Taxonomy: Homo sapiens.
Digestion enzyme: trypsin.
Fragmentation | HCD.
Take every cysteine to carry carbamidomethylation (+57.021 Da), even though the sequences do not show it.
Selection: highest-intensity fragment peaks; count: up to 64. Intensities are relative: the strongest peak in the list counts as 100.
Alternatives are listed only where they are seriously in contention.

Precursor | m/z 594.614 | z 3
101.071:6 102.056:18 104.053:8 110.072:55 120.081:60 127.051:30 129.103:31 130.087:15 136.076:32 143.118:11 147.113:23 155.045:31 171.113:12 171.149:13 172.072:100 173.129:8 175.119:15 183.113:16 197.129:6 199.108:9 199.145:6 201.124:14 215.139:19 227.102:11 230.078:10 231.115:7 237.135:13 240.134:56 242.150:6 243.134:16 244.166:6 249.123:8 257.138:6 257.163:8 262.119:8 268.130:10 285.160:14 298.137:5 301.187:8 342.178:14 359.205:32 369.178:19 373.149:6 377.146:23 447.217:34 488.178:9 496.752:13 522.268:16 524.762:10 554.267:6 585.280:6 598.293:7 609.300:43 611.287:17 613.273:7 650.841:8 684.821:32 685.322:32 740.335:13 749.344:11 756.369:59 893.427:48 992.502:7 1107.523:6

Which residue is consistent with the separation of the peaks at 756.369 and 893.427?
The gap amounts to 137.058; the matching residue is histidine (H) at residue mass 137.059.

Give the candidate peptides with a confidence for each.
GNLEFNDVHFSYPSR (confident, 99%)

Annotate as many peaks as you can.
102.056: immonium E; 110.072: immonium H; 120.081: immonium F; 136.076: immonium Y; 155.045: b2-NH3; 172.072: b2; 175.119: y1; 215.139: int LE-CO; 230.078: int ND; 237.135: int VH; 243.134: int LE; 257.163: a3; 262.119: int FN; 268.130: b3-NH3; 342.178: y3-NH3; 359.205: y3; 377.146: int FND; 447.217: y7 2+; 496.752: y8 2+; 522.268: y4; 554.267: y9 2+; 609.300: y5; 611.287: y10 2+; 684.821: y11 2+; 685.322: y11 2+ isotope; 740.335: y12-H2O 2+; 749.344: y12 2+; 756.369: y6; 893.427: y7; 992.502: y8; 1107.523: y9

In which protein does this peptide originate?
Phosphatidylcholine translocator ABCB4 (ABCB4, P21439), residues 392 to 406.

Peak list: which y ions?
y1, y3, y4, y5, y6, y7, y8, y9, y10, y11 and y12.

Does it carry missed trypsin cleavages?
None present.